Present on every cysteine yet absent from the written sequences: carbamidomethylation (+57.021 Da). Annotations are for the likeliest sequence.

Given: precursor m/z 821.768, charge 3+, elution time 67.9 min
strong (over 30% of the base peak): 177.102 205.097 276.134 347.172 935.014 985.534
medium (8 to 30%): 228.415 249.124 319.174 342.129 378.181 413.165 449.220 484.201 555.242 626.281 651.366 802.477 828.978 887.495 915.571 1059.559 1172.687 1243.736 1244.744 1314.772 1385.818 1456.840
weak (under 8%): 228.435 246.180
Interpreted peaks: a2 (177.102); b2 (205.097); y2 (246.180); internal FT (249.124); b3 (276.134); a4 (319.174); internal PDE (342.129); b4 (347.172); internal PDEA (413.165); internal PDEAA (484.201); internal PDEAAA (555.242); y8 (802.477); y17(2+) (828.978); y9 (915.571); y19(2+) (935.014); y20(2+) (985.534); y11 (1172.687); y12 (1243.736); y13 (1314.772); y14 (1385.818); y15 (1456.840)
Putative IDs:
#1 GFAAFTPDEAAAAAEKLGGPVFVVK - 0.99
Chemical formula: C115H175N27O33
Theoretical neutral mass: 2462.2846 Da
Cleavages seen: 14 of 24
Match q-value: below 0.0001
Stretches of unproven order: G1-F2, P7-D8, E9-A10, E15-K16, G18-V23, V24-K25

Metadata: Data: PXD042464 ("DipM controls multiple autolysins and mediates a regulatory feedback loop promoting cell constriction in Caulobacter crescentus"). The analysed material came from Caulobacter vibrioides. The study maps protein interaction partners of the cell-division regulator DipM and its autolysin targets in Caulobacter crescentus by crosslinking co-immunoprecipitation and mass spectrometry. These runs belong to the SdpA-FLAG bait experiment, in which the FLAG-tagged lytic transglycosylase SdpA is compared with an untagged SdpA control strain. Sample conditions: strain: NA1000 derivative; material: cells; extract: anti-FLAG co-immunoprecipitation after formaldehyde crosslinking. Peptides were produced with trypsin as the protease. The peptide ions were fragmented by HCD; the mass spectrometer was Q Exactive Plus.